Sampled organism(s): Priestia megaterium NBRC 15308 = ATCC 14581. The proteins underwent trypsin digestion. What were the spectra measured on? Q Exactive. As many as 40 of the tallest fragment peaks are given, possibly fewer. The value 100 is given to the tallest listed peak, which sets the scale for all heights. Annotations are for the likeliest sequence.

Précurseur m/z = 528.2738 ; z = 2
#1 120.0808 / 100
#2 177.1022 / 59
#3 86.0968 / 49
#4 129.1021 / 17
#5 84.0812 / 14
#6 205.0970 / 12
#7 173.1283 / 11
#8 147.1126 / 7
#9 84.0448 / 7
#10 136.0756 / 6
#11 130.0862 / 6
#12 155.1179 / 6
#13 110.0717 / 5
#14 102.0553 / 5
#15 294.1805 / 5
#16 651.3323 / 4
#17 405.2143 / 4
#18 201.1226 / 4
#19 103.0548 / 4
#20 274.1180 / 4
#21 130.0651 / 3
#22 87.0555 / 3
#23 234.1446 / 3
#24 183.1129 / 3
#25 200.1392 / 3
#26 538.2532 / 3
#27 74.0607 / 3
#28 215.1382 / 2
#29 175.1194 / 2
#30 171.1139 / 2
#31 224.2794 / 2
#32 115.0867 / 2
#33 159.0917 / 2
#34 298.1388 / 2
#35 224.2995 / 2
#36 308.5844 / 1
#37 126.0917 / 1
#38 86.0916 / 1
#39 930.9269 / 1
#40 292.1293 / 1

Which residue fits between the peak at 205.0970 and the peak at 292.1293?
Observed difference: 87.0323. Matching residue: serine (S). Residue mass: 87.0320.

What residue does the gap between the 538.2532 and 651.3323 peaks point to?
The two peaks differ by 113.0791; this matches leucine or isoleucine (L/I), residue mass 113.0841.

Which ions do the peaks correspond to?
147.11: y1 +K
294.18: y2 +F
538.25: y4 +DE
651.33: y5 +L
205.10: b2 +GF
292.13: b3 +S
405.21: b4 +I
129.10: y1-H2O
130.09: y1-NH3
274.12: b3-H2O
177.10: a2
173.13: int(SI-CO)
183.11: int(SI-H2O)
201.12: int(SI)
84.04: Imm-E-H2O
84.08: Imm-K-NH3
86.10: Imm-L/I
102.06: Imm-E
120.08: Imm-F

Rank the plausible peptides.
GFSILDEFK [near certain]

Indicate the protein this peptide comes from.
DNA 3'-5' helicase (BG04_5703, A0A0B6AX20), residues 105 to 113.

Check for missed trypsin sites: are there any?
No.

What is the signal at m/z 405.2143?
For m/z 405.2143, the assignment is b4: the first 4 residues (GFSI), charge 1+.